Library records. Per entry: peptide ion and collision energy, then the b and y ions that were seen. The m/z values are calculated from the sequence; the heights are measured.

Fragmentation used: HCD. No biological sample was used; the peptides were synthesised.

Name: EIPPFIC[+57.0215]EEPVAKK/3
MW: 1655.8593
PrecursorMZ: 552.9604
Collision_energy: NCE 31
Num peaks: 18
147.113 6 y1
243.134 8 b2
271.687 15 y5(2+)
275.208 7 y2
346.245 9 y3
445.313 4 y4
480.745 2 y8(2+)
537.287 3 y9(2+)
542.366 38 y5
610.821 3 y10(2+)
659.347 29 y11(2+)
671.409 3 y6
707.874 100 y12(2+)
800.451 4 y7
960.482 7 y8
1073.566 5 y9
1220.634 2 y10
1317.687 2 y11

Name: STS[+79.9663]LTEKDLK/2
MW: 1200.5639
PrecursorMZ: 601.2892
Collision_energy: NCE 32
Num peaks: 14
147.113 36 y1
189.087 15 b2
260.197 100 y2
356.085 3 b3
367.208 3 y6(2+)
375.224 10 y3
423.750 3 y7(2+)
503.319 13 y4
507.249 2 y8(2+)
632.361 12 y5
733.409 39 y6
846.493 37 y7
942.382 7 b8
1013.491 5 y8

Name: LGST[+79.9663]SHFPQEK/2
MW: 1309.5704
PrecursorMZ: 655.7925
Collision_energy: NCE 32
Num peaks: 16
147.113 27 y1
171.113 19 b2
258.145 16 b3
276.155 14 y2
393.201 7 y6(2+)
404.214 5 y3
501.267 100 y4
518.218 4 b9(2+)
599.250 17 y10(2+)
648.335 39 y5
663.250 6 b6
785.394 21 y6
810.318 18 b7
872.426 20 y7
1035.430 5 b9
1197.494 4 y10